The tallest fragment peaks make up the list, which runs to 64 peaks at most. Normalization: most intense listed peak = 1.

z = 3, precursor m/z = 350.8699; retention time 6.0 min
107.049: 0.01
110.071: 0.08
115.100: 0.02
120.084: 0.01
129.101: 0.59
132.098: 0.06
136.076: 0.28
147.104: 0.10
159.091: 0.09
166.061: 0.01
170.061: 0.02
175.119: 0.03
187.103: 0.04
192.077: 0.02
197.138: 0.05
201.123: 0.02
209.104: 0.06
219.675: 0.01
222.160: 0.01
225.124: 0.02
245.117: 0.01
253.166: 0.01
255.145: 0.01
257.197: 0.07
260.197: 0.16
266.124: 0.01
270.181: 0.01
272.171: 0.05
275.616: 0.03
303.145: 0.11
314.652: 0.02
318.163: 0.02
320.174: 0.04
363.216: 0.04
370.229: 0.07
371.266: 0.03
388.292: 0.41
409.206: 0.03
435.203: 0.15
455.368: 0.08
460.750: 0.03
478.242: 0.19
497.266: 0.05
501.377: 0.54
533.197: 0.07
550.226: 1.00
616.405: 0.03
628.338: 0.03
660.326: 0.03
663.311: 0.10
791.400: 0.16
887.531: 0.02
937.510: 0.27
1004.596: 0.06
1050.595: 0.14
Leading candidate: YDRDLKIK (low, 60%); alternatively YRDDLKIK (low, 40%)
Two adjacent residues could be the other way round.
Annotated peaks under the best match:
b4	550.226
y1-H2O	129.101
y4	501.377
y3	388.292
imm. Y	136.076
b6	791.400
y2	260.197
b3	435.203
parent	1050.595
b5	663.311
b4-NH3	533.197
y3-NH3	371.266
y5	616.405
b4++	275.616
y7	887.531

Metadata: Protease used: trypsin.